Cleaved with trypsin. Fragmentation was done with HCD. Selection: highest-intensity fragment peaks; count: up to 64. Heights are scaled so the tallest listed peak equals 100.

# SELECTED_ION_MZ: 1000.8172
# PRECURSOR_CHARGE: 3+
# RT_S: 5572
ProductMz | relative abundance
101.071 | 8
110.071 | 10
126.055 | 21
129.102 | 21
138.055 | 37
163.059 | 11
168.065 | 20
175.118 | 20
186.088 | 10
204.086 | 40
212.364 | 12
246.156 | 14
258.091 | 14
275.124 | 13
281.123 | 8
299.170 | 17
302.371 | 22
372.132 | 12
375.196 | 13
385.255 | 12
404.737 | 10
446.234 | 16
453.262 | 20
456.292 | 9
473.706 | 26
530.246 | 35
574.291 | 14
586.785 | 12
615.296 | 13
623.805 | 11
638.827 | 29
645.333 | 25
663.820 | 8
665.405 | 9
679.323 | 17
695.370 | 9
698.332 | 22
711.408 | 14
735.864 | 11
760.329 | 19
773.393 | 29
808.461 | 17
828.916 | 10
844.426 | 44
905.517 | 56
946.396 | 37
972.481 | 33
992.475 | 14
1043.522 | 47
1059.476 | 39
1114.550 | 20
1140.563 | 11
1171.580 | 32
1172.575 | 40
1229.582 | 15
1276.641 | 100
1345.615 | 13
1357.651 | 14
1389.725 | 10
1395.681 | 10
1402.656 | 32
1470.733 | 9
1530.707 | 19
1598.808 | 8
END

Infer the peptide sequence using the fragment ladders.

From precursor m/z 1000.8172 and charge 3+, the neutral mass comes to 2999.430 Da.

y ions: C-terminus first, starting mass water plus a proton (19.018):
y1 175.118: +156.100 = R
y2 246.156: +71.038 = A
y3 375.196: +129.040 = E
y4 446.234: +71.038 = A
y5 574.291: +128.057 = Q
y6 645.333: +71.042 = A
y7 773.393: +128.060 = Q
y8 844.426: +71.033 = A
y9 972.481: +128.055 = Q
y10 1043.522: +71.041 = A
y11 1114.550: +71.028 = A
y12 1171.580: +57.030 = G
y ion 1345.615: +174.035 = a gap, not read here
y ion 1402.656: +57.041 = G
y ion 1530.707: +128.051 = Q
From the last y ion to the intact peptide (MH+): 1469.73 = a gap, not read here

b ladder as read from the N-terminus, with a proton (1.007) as the base:
b2 275.124: +274.117 = possibly H + H
b ion 760.329: +485.205 = a gap, not read here
b ion 946.396: +186.067 = a gap consistent with W, or A + D, or E + G
b ion 1059.476: +113.080 = L/I
b ion 1172.575: +113.099 = L/I
b ion 1229.582: +57.007 = G
b ion 1357.651: +128.069 = Q
b ion 1470.733: +113.082 = L/I
b ion 1598.808: +128.075 = Q

Partial sequence: <gap 274.117><gap 485.205><gap 186.067>LLGQLQG<gap 174.035>GAAQAQAQAEAR. L = Leu or Ile.

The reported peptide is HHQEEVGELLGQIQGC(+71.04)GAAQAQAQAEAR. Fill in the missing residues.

The gap of 274.117 is HH, calculated 274.118.
The gap of 485.205 is QEEV, calculated 485.212.
The gap of 186.067 is GE, calculated 186.064.
The gap of 174.035 is C(+71.04), calculated 174.046.
Whole peptide: calculated 2999.427 Da, measured 2999.430.

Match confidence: high, 90%
Assignments:
mz,ion
101.071,immonium Q
110.071,immonium H
175.118,y_1+
186.088,int GQ
246.156,y_2+
275.124,b_2+
299.170,int LGQ
375.196,y_3+
446.234,y_4+
473.706,b_8++
530.246,b_9++
574.291,y_5+
586.785,b_10++
615.296,b_11++
645.333,y_6+
679.323,b_12++
735.864,b_13++
760.329,b_6+
773.393,y_7+
844.426,y_8+
946.396,b_8+
972.481,y_9+
1043.522,y_10+
1059.476,b_9+
1114.550,y_11+
1171.580,y_12+
1172.575,b_10+
1229.582,b_11+
1345.615,y_13+
1357.651,b_12+
1402.656,y_14+
1470.733,b_13+
1530.707,y_15+
1598.808,b_14+